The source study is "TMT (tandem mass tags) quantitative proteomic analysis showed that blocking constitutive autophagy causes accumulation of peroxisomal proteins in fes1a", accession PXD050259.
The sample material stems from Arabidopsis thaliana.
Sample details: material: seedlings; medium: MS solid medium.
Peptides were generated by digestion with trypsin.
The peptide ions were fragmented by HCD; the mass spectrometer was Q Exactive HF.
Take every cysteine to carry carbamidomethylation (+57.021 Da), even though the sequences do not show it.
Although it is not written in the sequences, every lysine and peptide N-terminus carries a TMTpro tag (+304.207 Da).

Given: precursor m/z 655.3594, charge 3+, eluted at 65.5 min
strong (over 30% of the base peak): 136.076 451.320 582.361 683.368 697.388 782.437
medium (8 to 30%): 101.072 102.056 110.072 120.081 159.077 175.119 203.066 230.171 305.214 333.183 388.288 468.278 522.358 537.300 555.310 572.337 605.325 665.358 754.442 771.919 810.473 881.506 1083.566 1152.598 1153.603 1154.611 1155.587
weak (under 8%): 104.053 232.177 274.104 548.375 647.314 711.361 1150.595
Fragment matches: 451.32 (y1), 582.36 (y2), 697.39 (y3), 810.47 (y4), 468.28 (b1), 555.31 (b2), 683.37 (b3), 782.44 (b4), 881.51 (b5), 1083.57 (b7), 1154.61 (b8), 537.30 (b2-18), 665.36 (b3-18), 754.44 (a4), 203.07 (int SN(+0.98)), 274.10 (int SN(+0.98)A), 101.07 (imm. Q), 104.05 (imm. M), 136.08 (imm. Y), 305.21 (whole tag)
Top candidate: YSQVVSN(+0.98)ALDMK
Chance of being right: 85%
Modifications: deamidation on N7; Molecular formula: C74[13C]14H144N16[15N]4O27S; Precursor mass error: -0.9 ppm; Matched intensity: 71%; Cleavages seen: 10 of 11; Neutral mass: 1963.056 Da; Order taken from the database: S6-N7